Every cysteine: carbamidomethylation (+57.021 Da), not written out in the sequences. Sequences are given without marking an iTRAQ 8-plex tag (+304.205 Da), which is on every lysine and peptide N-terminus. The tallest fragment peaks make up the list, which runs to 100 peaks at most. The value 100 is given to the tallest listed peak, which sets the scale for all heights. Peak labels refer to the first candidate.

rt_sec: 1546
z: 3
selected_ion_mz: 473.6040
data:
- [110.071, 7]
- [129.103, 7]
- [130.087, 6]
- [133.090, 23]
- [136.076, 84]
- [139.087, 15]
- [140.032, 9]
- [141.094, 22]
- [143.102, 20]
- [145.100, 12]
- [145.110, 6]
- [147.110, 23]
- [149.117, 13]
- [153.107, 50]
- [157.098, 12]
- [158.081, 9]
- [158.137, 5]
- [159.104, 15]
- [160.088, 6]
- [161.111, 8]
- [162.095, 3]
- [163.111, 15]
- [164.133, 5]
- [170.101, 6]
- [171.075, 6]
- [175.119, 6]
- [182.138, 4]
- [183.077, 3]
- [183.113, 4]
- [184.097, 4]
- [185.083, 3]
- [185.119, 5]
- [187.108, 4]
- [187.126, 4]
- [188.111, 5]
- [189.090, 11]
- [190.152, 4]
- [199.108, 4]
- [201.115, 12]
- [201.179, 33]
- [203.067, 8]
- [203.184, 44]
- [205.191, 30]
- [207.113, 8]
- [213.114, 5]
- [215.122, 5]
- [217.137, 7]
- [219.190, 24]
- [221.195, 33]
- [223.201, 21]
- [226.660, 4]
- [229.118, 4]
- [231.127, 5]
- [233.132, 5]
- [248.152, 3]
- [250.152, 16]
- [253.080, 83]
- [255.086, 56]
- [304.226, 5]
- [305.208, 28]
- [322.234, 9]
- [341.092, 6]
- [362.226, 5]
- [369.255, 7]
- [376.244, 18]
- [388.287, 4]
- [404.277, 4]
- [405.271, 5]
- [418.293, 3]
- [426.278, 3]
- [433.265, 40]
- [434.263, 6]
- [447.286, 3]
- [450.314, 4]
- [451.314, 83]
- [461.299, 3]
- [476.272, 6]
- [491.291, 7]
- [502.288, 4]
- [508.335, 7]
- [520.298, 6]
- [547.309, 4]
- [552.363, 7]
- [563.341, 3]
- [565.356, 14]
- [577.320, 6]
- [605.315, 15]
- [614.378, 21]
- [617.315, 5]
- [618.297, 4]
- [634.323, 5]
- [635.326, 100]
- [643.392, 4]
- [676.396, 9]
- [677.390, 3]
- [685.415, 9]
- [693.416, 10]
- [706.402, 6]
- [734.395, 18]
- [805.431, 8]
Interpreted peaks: 451.314 is y1, 614.378 is y2, 685.415 is y3, 433.265 is b1, 520.298 is b2, 635.326 is b3, 734.395 is b4, 805.431 is b5, 502.288 is b2-H2O, 617.315 is b3-H2O, 618.297 is b3-NH3, 405.271 is a1, 706.402 is a4, 136.076 is imm Y
Peptide: QSDVAYK
ID confidence: 0.99
Alternatives: none found
Theoretical neutral mass: 1417.8027 Da | Precursor error: -8.8 ppm | Share of listed intensity explained: 29% | Bonds covered: 6 of 6 | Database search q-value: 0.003 | Observed mass: 1417.790 Da | Order not shown by the fragments: none

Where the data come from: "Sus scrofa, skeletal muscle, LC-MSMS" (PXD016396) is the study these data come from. The sample analysed here came from Sus scrofa domesticus. Weaned piglets were fed a control diet (1.31% lysine), a lysine-deficient diet (0.83%), or a lysine-deficient diet followed by rescue with the control level, to test whether satellite cells and the mTORC1 pathway mediate lysine-driven muscle growth. Longissimus dorsi muscle from day 28 was analysed by 8-plex iTRAQ proteomics, with the three diet groups multiplexed in each run. Experimental condition: run type: fraction series; strain: Duroc x Landrace x Large White crossbred; material: longissimus dorsi skeletal muscle; multiplexed diets: control (1.31% lysine), lysine deficiency (0.83% lysine), lysine rescue, pooled reference; fraction: 8. Cleavage enzyme: trypsin. How were the spectra acquired? On Orbitrap Fusion, using HCD.